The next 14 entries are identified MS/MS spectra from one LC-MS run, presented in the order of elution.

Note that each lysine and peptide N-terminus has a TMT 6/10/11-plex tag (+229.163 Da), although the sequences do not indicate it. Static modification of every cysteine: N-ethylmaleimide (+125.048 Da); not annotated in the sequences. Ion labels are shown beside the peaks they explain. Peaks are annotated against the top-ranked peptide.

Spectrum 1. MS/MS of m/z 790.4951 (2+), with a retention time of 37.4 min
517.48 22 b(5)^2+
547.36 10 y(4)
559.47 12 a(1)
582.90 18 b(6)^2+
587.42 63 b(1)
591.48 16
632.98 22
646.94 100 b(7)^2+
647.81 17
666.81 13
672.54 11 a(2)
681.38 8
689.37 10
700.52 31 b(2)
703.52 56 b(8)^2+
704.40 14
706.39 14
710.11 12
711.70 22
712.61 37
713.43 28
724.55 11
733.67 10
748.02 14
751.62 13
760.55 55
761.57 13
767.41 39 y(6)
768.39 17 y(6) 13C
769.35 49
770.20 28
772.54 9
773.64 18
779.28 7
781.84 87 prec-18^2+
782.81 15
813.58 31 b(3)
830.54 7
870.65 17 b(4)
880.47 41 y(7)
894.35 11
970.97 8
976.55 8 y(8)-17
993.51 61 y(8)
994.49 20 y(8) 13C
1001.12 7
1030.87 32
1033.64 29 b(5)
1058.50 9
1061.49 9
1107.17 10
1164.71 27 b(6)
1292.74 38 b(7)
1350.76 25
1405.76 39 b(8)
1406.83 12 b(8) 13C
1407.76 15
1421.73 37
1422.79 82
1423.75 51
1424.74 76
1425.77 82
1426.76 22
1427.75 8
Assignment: KILGYMQLR
How sure: 99%
Alternatives: none found
Mods: only the fixed ones
Elemental formula: C67[13C]8H128N16[15N]2O16S
Bonds covered: 8 of 8
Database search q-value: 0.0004

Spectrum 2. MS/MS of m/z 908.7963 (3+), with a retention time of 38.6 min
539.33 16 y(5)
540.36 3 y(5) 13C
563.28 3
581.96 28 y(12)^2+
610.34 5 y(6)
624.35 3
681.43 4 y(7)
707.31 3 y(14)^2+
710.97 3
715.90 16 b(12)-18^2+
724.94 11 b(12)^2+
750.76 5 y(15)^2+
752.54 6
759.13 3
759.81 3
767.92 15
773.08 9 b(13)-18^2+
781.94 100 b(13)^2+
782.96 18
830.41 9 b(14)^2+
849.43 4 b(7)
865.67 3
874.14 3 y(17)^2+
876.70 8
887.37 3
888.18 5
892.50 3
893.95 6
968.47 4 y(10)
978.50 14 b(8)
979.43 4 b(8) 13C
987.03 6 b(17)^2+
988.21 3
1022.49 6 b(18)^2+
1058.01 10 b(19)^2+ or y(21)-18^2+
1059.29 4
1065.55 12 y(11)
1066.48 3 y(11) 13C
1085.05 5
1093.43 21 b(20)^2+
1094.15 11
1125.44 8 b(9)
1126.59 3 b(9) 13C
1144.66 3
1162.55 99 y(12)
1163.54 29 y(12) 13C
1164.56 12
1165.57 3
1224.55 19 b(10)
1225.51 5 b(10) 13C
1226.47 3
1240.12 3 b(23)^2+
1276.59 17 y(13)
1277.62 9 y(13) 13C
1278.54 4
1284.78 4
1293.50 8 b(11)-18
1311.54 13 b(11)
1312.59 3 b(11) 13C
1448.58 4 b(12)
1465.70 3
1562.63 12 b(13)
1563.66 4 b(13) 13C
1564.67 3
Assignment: GSMSSGLEFVSHNPPSEAAAPPVAR
How sure: 99%
Alternatives: none found
Mods: only the fixed ones
Elemental formula: C115[13C]4H187N32[15N]O38S
Bonds covered: 14 of 24
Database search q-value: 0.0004
Species: Mus musculus

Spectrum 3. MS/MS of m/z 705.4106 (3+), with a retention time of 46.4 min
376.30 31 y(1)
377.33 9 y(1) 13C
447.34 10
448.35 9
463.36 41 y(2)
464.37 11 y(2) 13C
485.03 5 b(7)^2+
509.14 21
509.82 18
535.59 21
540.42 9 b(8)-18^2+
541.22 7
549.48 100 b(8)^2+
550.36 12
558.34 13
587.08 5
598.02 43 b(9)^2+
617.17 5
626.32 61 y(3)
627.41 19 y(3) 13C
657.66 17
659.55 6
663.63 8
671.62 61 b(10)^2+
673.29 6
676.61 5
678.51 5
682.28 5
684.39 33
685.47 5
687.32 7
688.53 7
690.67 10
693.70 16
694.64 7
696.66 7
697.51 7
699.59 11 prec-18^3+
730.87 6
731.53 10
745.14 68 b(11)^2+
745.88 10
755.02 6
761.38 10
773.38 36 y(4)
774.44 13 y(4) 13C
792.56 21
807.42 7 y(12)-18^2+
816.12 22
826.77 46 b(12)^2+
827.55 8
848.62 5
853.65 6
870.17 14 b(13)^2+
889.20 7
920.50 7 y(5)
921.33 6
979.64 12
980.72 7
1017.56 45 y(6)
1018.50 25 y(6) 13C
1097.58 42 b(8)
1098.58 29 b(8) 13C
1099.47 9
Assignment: RPVVISSEPFFYSK
How sure: 99%
Alternatives: none found
Mods: only the fixed ones
Elemental formula: C95[13C]8H158N20[15N]2O25
Bonds covered: 7 of 13
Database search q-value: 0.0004
Species: Mus musculus

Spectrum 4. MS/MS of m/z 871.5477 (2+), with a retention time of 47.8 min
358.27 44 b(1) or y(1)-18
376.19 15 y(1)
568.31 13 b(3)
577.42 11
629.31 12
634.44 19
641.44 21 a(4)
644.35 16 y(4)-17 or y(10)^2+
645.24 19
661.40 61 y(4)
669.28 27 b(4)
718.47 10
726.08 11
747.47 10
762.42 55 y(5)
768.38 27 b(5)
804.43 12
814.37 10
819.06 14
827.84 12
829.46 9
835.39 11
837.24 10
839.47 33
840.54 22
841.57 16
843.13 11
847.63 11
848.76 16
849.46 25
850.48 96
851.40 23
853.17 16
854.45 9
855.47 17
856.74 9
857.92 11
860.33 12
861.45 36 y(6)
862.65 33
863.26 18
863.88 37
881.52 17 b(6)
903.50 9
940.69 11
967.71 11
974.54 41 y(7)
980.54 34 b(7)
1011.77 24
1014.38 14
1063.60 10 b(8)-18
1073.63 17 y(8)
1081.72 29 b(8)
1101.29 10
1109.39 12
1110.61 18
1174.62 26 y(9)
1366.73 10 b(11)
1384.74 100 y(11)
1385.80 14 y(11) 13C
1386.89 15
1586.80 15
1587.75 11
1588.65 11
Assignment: QPLTVIVTPTSK
How sure: 99%
Alternatives: none found
Mods: only the fixed ones
Elemental formula: C74[13C]8H142N16[15N]2O22
Bonds covered: 8 of 11
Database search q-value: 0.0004
Species: Mus musculus

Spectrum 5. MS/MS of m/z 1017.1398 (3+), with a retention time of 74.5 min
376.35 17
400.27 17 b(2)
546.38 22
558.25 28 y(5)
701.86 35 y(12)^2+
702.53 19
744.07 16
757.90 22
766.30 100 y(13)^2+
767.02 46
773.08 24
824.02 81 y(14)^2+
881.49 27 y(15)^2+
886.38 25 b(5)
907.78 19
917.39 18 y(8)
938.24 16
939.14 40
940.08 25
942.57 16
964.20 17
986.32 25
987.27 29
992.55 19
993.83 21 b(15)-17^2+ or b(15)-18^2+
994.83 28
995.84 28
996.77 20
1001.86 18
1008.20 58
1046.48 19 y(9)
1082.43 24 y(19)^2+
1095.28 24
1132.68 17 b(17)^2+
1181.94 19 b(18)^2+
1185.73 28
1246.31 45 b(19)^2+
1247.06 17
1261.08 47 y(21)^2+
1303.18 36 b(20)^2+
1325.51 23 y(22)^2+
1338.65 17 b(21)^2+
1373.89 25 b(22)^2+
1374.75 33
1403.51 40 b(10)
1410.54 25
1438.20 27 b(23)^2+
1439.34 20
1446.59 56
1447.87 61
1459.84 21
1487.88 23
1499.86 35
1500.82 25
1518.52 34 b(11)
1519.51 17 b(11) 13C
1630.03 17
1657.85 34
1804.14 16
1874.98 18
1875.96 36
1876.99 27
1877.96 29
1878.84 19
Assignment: AVECEEGSEDDESLREMVELAAQR
How sure: 99%
Alternatives: none found
Mods: only the fixed ones
Elemental formula: C121[13C]4H202N33[15N]O50S2
Bonds covered: 16 of 23
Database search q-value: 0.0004
Species: Mus musculus

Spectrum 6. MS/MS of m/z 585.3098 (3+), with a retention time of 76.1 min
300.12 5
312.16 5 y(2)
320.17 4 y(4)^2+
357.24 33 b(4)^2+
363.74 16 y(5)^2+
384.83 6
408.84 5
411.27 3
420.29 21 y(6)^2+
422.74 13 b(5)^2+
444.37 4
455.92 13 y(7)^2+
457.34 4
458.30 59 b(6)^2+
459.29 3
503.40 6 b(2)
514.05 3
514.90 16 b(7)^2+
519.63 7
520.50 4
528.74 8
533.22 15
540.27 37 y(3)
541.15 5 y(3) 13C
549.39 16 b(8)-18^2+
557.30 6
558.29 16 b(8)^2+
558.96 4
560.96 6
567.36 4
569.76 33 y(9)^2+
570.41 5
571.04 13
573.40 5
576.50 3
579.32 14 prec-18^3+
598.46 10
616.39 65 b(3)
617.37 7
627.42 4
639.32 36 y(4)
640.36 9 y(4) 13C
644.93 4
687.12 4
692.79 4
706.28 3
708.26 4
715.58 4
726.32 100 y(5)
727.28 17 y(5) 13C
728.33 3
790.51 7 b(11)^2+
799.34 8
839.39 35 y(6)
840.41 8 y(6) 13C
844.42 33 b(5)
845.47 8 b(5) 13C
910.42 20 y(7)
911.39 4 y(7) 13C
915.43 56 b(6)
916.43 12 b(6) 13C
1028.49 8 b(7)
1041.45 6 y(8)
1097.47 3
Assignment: WSLPMALSVCHR
How sure: 99%
Alternatives: none found
Mods: only the fixed ones
Elemental formula: C76[13C]4H125N20[15N]O19S2
Bonds covered: 10 of 11
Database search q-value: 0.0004
Species: Mus musculus

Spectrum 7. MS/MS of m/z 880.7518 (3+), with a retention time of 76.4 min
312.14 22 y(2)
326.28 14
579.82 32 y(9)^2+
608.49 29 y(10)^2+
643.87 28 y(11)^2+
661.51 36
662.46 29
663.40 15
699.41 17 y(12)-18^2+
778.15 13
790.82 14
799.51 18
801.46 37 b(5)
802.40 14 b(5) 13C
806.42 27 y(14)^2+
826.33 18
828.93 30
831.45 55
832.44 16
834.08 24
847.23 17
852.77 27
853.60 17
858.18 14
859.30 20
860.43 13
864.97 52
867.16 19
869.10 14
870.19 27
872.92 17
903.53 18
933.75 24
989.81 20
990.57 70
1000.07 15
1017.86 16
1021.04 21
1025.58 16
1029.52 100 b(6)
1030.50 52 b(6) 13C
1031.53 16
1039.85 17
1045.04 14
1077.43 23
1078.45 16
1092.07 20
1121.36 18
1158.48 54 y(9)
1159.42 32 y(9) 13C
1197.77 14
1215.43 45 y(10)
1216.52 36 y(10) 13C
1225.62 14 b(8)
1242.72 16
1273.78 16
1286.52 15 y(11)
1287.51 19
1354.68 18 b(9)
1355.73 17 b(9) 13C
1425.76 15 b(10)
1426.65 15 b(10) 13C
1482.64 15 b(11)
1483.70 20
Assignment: ELESLCPVEAGPGTCTFDHR
How sure: 90%
Alternatives: none found
Mods: only the fixed ones
Elemental formula: C111[13C]4H175N28[15N]O38S2
Bonds covered: 7 of 19
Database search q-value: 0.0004
Species: Mus musculus

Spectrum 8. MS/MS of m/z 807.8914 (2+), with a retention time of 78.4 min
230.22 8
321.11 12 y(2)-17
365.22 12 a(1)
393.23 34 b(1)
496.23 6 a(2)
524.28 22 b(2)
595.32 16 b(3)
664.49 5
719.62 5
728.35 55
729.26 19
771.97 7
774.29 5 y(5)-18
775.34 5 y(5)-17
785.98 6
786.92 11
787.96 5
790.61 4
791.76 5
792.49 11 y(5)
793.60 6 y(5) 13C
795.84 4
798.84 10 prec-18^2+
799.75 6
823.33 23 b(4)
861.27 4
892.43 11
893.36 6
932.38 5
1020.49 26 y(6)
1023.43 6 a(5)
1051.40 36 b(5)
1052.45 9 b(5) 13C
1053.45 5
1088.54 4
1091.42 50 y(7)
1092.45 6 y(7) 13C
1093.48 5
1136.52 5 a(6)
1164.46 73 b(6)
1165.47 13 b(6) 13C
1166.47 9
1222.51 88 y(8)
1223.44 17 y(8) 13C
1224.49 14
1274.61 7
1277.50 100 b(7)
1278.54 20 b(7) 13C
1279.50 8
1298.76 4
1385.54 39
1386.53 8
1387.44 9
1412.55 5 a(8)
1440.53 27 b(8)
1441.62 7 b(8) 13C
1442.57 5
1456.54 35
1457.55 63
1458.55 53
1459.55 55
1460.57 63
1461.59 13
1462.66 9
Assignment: YMACCLLYR
How sure: 99%
Alternatives: none found
Mods: only the fixed ones
Elemental formula: C70[13C]4H112N15[15N]O18S3
Bonds covered: 8 of 8
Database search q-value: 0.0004

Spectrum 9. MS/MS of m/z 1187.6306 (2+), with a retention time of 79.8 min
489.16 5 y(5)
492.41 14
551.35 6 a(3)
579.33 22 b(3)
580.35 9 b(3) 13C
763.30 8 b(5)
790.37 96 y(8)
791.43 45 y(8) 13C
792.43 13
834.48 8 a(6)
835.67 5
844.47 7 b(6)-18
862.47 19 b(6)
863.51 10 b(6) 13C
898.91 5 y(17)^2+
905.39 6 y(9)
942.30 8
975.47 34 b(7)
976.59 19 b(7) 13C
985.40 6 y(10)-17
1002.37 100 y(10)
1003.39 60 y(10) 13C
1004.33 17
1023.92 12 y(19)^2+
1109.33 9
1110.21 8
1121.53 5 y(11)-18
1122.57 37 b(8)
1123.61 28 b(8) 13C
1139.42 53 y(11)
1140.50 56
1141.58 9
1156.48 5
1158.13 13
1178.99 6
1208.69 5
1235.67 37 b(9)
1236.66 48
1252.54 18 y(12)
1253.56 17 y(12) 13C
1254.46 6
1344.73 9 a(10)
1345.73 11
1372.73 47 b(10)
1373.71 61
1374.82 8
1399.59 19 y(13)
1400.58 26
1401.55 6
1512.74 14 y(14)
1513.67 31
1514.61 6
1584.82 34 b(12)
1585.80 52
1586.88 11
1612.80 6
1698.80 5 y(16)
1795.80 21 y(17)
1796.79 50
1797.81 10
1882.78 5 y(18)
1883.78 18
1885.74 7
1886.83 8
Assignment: VYSPSVLFLHPDMGIGGAER
How sure: 99%
Alternatives: none found
Mods: only the fixed ones
Elemental formula: C105[13C]4H169N26[15N]O30S
Bonds covered: 13 of 19
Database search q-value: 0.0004
Species: Mus musculus

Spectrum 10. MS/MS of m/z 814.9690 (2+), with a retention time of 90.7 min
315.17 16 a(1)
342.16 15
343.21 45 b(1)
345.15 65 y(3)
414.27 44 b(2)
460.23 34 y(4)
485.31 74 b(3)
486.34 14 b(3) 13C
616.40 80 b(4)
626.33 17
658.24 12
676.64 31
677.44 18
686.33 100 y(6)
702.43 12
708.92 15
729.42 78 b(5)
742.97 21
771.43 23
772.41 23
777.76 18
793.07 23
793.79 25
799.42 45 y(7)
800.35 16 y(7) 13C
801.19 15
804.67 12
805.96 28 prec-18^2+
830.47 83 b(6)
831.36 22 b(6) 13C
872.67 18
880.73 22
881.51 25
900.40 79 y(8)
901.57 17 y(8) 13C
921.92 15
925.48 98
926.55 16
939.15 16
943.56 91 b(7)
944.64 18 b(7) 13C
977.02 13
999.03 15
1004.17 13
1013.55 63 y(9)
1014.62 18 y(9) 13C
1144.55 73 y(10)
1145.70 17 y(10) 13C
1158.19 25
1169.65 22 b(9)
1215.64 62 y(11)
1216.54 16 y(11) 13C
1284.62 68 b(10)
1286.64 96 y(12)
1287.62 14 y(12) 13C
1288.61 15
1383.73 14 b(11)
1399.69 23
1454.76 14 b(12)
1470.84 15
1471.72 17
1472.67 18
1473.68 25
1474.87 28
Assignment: LAAMLTLPEDVAR
How sure: 99%
Alternatives: none found
Mods: only the fixed ones
Elemental formula: C69[13C]4H126N17[15N]O21S
Bonds covered: 11 of 12
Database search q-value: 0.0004
Species: Mus musculus

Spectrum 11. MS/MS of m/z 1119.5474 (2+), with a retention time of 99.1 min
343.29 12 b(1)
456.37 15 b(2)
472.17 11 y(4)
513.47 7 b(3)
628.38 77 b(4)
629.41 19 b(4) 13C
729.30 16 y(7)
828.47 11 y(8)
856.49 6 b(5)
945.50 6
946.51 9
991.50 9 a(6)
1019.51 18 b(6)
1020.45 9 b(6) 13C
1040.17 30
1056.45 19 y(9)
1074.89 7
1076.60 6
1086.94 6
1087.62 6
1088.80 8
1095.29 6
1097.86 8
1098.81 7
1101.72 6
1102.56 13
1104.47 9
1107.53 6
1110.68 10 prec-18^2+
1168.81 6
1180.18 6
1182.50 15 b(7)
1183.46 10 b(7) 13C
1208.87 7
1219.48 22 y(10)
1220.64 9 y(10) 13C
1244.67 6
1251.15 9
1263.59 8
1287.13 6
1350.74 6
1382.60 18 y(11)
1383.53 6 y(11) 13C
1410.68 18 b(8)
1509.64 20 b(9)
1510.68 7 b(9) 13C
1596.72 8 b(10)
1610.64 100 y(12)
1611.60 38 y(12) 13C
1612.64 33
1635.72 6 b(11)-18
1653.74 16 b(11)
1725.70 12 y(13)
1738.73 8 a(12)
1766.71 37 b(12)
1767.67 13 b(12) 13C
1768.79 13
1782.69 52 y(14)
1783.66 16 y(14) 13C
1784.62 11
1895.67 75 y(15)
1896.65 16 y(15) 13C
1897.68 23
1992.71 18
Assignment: ILGDCYYCVSGLPEAR
How sure: 99%
Alternatives: none found
Mods: only the fixed ones
Elemental formula: C97[13C]4H153N22[15N]O30S2
Bonds covered: 12 of 15
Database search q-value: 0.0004

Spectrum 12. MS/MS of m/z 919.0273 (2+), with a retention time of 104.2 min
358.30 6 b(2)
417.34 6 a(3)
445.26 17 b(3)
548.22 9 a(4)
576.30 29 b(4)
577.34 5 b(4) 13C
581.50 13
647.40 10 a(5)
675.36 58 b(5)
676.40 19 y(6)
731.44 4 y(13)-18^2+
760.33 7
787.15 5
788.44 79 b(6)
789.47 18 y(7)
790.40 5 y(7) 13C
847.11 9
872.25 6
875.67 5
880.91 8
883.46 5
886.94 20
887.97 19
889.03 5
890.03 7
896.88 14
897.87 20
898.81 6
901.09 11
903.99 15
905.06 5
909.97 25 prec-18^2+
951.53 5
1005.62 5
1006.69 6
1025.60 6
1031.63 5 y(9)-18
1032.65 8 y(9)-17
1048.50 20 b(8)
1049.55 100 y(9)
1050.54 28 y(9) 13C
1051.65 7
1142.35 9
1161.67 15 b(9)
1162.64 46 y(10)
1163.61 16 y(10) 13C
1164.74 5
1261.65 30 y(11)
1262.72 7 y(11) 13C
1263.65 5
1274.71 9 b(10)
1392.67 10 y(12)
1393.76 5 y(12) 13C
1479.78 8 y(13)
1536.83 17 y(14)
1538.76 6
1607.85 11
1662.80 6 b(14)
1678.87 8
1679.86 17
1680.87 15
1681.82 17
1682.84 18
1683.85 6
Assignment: AGSMVLPYILSSTLR
How sure: 99%
Alternatives: none found
Mods: only the fixed ones
Elemental formula: C80[13C]4H142N19[15N]O23S
Bonds covered: 10 of 14
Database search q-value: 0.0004
Species: Mus musculus

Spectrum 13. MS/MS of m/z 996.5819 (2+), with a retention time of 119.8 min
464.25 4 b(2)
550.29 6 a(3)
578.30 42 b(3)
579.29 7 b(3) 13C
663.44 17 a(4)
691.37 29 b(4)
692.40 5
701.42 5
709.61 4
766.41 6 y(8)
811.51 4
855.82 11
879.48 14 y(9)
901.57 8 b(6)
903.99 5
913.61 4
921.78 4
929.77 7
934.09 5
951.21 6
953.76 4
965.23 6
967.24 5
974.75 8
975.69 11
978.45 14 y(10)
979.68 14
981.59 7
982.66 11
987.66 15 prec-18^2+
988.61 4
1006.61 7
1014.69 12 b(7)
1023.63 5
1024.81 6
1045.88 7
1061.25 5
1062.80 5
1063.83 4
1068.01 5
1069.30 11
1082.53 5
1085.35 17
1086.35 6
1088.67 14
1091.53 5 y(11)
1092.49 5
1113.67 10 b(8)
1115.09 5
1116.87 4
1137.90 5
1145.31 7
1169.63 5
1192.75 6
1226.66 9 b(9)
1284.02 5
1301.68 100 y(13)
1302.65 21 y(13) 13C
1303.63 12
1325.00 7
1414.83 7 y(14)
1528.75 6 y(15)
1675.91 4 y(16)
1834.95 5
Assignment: SFNIPLLVLGGGGYTVR
How sure: 99%
Alternatives: none found
Mods: only the fixed ones
Elemental formula: C90[13C]4H151N22[15N]O24
Bonds covered: 8 of 16
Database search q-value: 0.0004
Species: Mus musculus

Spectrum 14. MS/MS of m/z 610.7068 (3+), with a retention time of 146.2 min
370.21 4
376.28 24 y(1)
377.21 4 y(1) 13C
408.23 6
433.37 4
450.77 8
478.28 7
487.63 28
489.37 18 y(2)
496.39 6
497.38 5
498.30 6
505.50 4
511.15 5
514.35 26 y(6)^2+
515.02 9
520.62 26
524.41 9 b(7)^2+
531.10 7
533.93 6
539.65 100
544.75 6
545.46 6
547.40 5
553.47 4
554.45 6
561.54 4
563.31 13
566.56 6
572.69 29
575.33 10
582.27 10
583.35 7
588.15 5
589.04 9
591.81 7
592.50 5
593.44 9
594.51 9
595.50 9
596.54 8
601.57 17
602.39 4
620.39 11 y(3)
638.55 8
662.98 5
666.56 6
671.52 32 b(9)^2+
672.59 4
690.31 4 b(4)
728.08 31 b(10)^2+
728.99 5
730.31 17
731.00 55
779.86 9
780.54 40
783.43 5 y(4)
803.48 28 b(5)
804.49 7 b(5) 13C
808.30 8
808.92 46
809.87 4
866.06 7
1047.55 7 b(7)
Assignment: IVTFIPFYMIK
How sure: 90%
Alternatives: none found
Mods: only the fixed ones
Elemental formula: C86[13C]8H146N14[15N]2O18S
Bonds covered: 6 of 10
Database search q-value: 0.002
Species: Mus musculus

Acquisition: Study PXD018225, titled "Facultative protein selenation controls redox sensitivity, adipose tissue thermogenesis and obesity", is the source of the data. Taxonomy: Mus musculus. Protease for the digest: trypsin. MS instrument: LTQ Orbitrap Velos | fragmentation: CID. Fragments were measured at unit resolution, so match them within 0.5 m/z.